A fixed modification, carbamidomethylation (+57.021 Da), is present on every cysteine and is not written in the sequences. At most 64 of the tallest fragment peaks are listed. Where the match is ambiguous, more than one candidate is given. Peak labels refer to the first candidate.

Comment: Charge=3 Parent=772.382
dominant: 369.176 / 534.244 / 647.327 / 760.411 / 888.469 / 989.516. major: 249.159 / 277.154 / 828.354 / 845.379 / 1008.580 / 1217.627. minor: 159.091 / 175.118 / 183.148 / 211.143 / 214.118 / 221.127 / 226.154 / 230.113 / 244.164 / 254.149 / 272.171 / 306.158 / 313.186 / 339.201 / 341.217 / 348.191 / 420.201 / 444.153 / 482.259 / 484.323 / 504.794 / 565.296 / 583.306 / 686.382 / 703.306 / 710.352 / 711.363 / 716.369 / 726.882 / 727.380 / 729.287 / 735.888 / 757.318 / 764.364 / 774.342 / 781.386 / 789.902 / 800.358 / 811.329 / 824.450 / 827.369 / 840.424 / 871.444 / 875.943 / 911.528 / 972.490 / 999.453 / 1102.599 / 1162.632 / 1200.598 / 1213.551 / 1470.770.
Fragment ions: 647.33 y5 | 760.41 y6 | 888.47 y7 | 989.52 y8 | 369.18 PGVD internal | 534.24 y4 | 845.38 b8 | 828.35 b8-17 | 1217.63 y10 | 774.34 b7 | 341.22 LLN internal | 1470.77 y13 | 1102.60 y9 | 735.89 y13^2+ | 214.12 b2 | 871.44 y7-17 | 420.20 y3 | 757.32 b7-17 | 175.12 y1 | 482.26 PGVDL internal | 254.15 PGV internal | 727.38 y13-17^2+ | 703.31 b6 | 726.88 y13-18^2+ | 781.39 b8-64 | 306.16 y2 | 1213.55 b12 | 827.37 b8-18 | 972.49 y8-17 | 999.45 b10 | 583.31 PGVDLT internal | 230.11 TQ internal | 1200.60 y10-17 | 313.19 b3
Proposed peptides:
  VNVEM[Oxidation]NAAPGVDLTQLLNNMR (prob. 0.99)
Mods: oxidation on M5
Chemical formula: C96H163N29O33S2
Bond coverage: 16 of 20
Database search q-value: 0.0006
Order taken from the database: V1-N2, E4-N6, P9-G10

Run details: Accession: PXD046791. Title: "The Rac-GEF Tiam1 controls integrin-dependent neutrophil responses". Material from Mus musculus was analysed. Sample details: material: neutrophils; treatment: fMLP; bait GST-Rac1-G15A; extract: GST-Rac1-G15A pull-down, high-pH reversed-phase fractions. Protein digestion was performed with trypsin. Spectra were acquired by HCD fragmentation; the instrument was Orbitrap Fusion Lumos.